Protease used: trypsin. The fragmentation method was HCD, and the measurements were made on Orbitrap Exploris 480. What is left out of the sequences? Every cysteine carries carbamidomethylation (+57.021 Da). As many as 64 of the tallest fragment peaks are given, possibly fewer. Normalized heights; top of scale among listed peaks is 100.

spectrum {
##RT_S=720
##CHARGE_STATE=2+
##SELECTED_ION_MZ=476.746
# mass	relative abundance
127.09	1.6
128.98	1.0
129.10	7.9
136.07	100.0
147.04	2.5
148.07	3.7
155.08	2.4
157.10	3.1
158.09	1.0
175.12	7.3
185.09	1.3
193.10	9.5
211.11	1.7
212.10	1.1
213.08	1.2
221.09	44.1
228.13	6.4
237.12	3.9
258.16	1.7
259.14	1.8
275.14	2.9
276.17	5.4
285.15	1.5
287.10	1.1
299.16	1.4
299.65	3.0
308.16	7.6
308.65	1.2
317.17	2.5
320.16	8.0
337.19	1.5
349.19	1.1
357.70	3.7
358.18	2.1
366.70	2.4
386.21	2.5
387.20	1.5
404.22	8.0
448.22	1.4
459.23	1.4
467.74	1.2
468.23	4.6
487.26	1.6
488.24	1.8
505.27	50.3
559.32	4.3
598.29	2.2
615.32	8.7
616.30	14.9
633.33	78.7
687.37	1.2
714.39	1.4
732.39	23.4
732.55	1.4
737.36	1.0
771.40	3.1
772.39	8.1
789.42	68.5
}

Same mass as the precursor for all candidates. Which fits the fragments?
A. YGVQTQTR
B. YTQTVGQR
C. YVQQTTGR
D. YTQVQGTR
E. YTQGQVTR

A, i.e. YGVQTQTR. b and y ions matched to peaks: 12 for A, 2 for B, 2 for C, 3 for D and 3 for E.

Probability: 99%
Labelled peaks:
mz,ion
136.07,imm(Y)
633.33,y5
789.42,y7
505.27,y4
221.09,b2
732.39,y6
616.30,y5-17
193.10,a2
615.32,y5-18
772.39,y7-17
404.22,y3
320.16,b3
129.10,GV-28 internal
308.16,y5-18^2
175.12,y1
228.13,VQ internal
276.17,y2
468.23,precursor-17^2
357.70,y6-18^2
771.40,y7-18
157.10,GV internal
317.17,y5^2
386.21,y7-18^2
366.70,y6^2
358.18,y6-17^2
259.14,y2-17
488.24,y4-17
258.16,y2-18
487.26,y4-18
387.20,y3-17
285.15,GVQ internal
448.22,b4
714.39,y6-18
308.65,y5-17^2
467.74,precursor-18^2
158.09,y1-17